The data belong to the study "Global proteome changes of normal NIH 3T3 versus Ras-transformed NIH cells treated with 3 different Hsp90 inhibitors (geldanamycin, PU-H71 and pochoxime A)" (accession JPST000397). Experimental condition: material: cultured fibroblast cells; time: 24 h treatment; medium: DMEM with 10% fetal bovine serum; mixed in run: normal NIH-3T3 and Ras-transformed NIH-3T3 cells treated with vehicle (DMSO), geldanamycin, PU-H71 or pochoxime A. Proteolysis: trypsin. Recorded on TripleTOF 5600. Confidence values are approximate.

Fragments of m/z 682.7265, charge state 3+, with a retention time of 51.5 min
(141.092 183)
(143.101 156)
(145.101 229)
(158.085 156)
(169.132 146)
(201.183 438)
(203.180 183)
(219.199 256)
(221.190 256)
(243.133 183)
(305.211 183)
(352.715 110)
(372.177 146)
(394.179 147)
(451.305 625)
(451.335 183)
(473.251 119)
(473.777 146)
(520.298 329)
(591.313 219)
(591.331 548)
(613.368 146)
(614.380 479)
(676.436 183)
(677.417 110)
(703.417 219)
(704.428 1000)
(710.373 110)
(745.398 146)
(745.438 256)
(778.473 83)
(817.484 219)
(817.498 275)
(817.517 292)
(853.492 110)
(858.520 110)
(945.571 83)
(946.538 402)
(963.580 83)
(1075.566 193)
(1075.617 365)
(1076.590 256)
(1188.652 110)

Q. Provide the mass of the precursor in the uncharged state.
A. 2045.158 Da. Working: subtract the proton mass 1.00728 from the m/z, then multiply by 3.

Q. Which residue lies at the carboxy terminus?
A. Lysine, written K.

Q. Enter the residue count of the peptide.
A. 12 residues in total.

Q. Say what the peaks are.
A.
305.211	tag ion
372.177	int(IEE)
520.298	b(2)
591.331	b(3)
614.380	y(2)
704.428	b(4)
817.517	b(5)
858.520	y(4)
946.538	b(6)

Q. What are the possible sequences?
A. [iTRAQ8plex]-SQALIEELLMYK[iTRAQ8plex]
Confidence: 0.99